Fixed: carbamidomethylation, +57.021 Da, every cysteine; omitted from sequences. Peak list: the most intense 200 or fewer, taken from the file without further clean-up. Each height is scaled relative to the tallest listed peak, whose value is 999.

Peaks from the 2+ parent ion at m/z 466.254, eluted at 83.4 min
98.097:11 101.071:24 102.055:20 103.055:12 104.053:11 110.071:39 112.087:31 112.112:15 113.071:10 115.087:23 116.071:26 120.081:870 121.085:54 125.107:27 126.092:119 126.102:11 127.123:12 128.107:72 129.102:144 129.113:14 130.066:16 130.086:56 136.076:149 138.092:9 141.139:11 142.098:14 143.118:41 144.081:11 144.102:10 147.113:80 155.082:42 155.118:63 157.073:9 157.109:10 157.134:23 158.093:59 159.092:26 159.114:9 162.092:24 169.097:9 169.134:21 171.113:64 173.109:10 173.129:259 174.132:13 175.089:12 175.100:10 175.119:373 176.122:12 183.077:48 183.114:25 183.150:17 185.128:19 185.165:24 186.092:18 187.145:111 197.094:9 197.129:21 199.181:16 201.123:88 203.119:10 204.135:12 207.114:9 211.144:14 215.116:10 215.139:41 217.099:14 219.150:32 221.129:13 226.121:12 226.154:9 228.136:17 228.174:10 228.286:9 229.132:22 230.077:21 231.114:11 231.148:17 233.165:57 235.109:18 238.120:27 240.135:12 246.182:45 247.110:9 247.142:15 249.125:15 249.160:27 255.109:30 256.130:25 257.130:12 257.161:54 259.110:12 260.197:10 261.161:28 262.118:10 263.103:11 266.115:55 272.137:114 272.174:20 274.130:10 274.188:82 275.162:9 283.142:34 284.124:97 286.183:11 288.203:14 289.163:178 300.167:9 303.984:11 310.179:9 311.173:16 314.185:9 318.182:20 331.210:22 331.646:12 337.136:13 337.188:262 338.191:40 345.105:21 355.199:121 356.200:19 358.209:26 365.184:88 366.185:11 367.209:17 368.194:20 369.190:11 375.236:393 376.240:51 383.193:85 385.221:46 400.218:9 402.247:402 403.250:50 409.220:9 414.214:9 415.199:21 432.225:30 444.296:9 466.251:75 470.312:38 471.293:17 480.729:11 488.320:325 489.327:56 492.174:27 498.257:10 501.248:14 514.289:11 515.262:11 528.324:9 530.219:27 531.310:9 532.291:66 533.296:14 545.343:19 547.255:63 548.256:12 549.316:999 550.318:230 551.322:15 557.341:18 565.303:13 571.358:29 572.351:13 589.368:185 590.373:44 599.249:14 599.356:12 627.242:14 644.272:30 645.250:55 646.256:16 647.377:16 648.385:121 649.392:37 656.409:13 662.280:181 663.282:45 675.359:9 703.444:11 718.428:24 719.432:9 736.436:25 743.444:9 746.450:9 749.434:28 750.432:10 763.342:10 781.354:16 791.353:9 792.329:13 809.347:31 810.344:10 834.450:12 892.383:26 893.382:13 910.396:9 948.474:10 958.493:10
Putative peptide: [Gln->pyro-Glu]-QATVFLNR
Estimated confidence: confident, 99%
Calculated mass: 930.4923 Da
Matched intensity: 50%
Backbone bonds with an ion: 6 of 7
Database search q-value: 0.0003
Protein: Small ribosomal subunit protein uS17 (S11, Q66SW3)
Protein's organism: Bombyx mori
Residues the ladder does not order: Q1-A2
Peak annotations: y1 = 175.119, y2 = 289.163, y3 = 402.247, y4 = 549.316, y4²⁺ = 275.162, y5 = 648.385, y6 = 749.434, b2 = 183.077, b3 = 284.124, b4 = 383.193, y1-H2O = 157.109, y1-NH3 = 158.093, y2-NH3 = 272.137, y3-NH3 = 385.221, y4-NH3 = 532.291, b3-H2O = 266.115, b4-H2O = 365.184, a2 = 155.082, a3 = 256.130, a4 = 355.199, precursor²⁺ = 466.251, int. TV-CO = 173.129, int. TV-H2O = 183.114, int. TV = 201.123, int. LN = 228.136, int. FL-CO = 233.165, int. FL = 261.161, Q immonium = 101.071, R-NH3 immonium = 112.087, F immonium = 120.081, R immonium = 129.113, F immonium isotope = 121.085, int. TV-CO isotope = 174.132, y1 isotope = 176.122, a4 isotope = 356.200, b4-H2O isotope = 366.185, y3 isotope = 403.250, y4-NH3 isotope = 533.296, y4 isotope = 550.318, y4 2nd isotope = 551.322, y5 isotope = 649.392, y6 isotope = 750.432

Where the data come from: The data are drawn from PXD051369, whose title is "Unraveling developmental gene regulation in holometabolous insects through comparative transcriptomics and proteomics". Sample species: Bombyx mori. Sample conditions: material: whole animal; time: pupa, day 3 post-pupation; stage: pupa. Digestion was done with trypsin. The measurements used Orbitrap Exploris 480 as the mass spectrometer and HCD for fragmentation.